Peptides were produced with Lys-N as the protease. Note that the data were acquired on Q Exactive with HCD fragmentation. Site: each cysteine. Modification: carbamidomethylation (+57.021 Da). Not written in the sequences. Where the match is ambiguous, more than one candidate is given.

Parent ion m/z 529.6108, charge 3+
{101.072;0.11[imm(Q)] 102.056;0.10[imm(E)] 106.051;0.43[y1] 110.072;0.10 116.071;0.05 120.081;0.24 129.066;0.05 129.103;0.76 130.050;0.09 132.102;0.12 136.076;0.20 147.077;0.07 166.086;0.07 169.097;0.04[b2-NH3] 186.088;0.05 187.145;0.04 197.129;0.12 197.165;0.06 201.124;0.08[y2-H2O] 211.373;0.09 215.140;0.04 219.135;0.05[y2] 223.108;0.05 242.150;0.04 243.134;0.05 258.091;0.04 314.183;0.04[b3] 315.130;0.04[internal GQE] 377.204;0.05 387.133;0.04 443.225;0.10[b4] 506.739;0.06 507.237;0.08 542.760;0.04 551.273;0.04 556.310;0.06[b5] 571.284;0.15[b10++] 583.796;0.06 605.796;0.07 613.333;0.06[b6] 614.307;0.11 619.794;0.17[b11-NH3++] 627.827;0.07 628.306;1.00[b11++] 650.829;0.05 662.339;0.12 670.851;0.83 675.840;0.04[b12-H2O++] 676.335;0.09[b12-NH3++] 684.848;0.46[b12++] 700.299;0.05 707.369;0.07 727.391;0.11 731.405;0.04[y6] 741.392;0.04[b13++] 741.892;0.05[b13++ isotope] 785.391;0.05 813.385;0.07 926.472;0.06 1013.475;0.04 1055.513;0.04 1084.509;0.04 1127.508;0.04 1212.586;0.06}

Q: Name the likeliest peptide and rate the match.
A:
1. KGQELGNEERNLLS: 99%

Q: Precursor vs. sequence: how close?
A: The theoretical m/z is 529.6093, which gives an error of +2.9 ppm.

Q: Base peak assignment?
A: The ion b11++ gives the peak at m/z 628.306; it corresponds to the first 11 residues (KGQELGNEERN), charge 2+.

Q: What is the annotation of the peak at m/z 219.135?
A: m/z 219.135 represents y2, namely the last 2 residues (LS), charge 1+.